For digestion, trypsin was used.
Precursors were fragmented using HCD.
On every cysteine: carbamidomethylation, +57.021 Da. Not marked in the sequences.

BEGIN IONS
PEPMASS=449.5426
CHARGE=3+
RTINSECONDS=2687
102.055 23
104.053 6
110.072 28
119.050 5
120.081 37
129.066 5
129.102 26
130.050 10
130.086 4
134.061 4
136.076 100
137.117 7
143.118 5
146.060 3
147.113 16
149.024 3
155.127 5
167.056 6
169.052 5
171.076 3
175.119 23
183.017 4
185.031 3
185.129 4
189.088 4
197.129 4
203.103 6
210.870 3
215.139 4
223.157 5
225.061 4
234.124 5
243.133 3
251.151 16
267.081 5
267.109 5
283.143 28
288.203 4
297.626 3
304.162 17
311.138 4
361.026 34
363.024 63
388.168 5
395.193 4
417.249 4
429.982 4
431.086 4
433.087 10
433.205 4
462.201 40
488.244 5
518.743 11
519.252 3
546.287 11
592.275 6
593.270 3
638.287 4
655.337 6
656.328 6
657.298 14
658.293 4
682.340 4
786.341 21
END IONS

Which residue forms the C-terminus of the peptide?
R, arginine.

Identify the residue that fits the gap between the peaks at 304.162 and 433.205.
The gap equals 129.043 and corresponds to glutamate (E), which has a residue mass of 129.043.

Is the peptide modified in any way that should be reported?
Yes, report deamidation on Q5.

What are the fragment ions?
  175.12 y1 +R
  304.16 y2 +E
  433.21 y3 +E
  657.30 y5 +SH
  786.34 y6 +Q(deam)
  462.20 y7 2+ +H
  518.74 y8 2+ +L
  592.28 y9 2+ +F
  311.14 b2 +YF
  283.14 a2
  223.16 int. LH-CO
  251.15 int. LH
  267.11 int. HQ(deam)
  102.06 imm. E
  110.07 imm. H
  120.08 imm. F
  136.08 imm. Y

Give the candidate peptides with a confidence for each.
- YFLHQ(deam)SHEER - 99%

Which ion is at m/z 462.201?
The signal at m/z 462.201 corresponds to y7 2+, namely the last 7 residues (HQSHEER), charge 2+.